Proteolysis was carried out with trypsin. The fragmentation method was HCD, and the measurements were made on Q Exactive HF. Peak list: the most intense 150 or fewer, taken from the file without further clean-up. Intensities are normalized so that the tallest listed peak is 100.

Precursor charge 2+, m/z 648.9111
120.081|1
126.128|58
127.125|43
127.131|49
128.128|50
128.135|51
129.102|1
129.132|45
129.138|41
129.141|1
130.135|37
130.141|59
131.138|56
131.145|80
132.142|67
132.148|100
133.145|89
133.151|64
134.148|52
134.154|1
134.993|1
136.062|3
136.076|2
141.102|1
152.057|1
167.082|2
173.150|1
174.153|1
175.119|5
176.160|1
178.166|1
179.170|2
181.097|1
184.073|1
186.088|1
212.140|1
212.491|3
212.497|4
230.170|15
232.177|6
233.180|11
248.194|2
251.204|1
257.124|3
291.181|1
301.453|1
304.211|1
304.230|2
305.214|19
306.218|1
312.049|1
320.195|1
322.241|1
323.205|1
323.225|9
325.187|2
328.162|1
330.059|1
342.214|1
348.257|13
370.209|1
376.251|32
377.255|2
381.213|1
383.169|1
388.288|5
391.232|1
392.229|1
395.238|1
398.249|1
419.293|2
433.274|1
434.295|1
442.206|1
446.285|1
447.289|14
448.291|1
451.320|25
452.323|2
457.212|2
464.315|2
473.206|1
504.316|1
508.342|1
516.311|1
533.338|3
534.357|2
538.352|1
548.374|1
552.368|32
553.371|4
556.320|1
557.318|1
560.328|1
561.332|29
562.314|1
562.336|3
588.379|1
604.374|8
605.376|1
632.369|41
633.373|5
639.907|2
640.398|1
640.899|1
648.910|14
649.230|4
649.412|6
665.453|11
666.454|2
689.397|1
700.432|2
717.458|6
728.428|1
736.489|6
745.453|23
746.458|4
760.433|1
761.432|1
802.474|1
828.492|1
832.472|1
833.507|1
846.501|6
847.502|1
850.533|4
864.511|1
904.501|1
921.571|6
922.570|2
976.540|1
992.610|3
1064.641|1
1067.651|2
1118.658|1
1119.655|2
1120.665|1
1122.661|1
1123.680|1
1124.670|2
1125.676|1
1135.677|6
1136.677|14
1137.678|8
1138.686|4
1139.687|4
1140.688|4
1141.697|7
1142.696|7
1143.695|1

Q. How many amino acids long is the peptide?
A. Peptide length = 7 residues.

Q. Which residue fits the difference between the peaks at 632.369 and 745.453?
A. The residue matching the gap of 113.084 is leucine or isoleucine (L/I), residue mass 113.084.

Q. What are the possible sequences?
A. (tmtpro)-AANAITK(tmtpro)
ID confidence: 99%

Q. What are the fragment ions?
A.
- 126.128: tag reporter
- 127.125: tag reporter
- 127.131: tag reporter
- 128.128: tag reporter
- 128.135: tag reporter
- 129.132: tag reporter
- 129.138: tag reporter
- 129.141: tag reporter
- 130.135: tag reporter
- 130.141: tag reporter
- 131.138: tag reporter
- 131.145: tag reporter
- 132.142: tag reporter
- 132.148: tag reporter
- 133.145: tag reporter
- 133.151: tag reporter
- 134.148: tag reporter
- 134.154: tag reporter
- 186.088: internal AN
- 257.124: internal ANA
- 305.214: tag ion
- 306.218: tag ion iso1
- 348.257: a(1)
- 370.209: internal ANAI
- 376.251: b(1)
- 377.255: b(1) iso1
- 419.293: a(2)
- 434.295: y(1)-NH3
- 447.289: b(2)
- 448.291: b(2) iso1
- 451.320: y(1)
- 452.323: y(1) iso1
- 533.338: a(3)
- 534.357: y(2)-H2O
- 552.368: y(2)
- 553.371: y(2) iso1
- 561.332: b(3)
- 562.336: b(3) iso1
- 604.374: a(4)
- 605.376: a(4) iso1
- 632.369: b(4)
- 633.373: b(4) iso1
- 639.907: prec-H2O²⁺
- 640.398: prec-NH3²⁺
- 640.899: prec-NH3²⁺ iso1
- 648.910: prec²⁺
- 649.412: prec²⁺ iso1
- 665.453: y(3)
- 666.454: y(3) iso1
- 717.458: a(5)
- 728.428: b(5)-NH3
- 736.489: y(4)
- 745.453: b(5)
- 746.458: b(5) iso1
- 828.492: b(6)-H2O
- 833.507: y(5)-NH3
- 846.501: b(6)
- 847.502: b(6) iso1
- 850.533: y(5)
- 921.571: y(6)
- 922.570: y(6) iso1

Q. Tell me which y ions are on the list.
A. y1, y2, y3, y4, y5 and y6.

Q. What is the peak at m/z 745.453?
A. m/z 745.453 is due to b(5), that is, the first 5 residues (AANAI), charge 1+.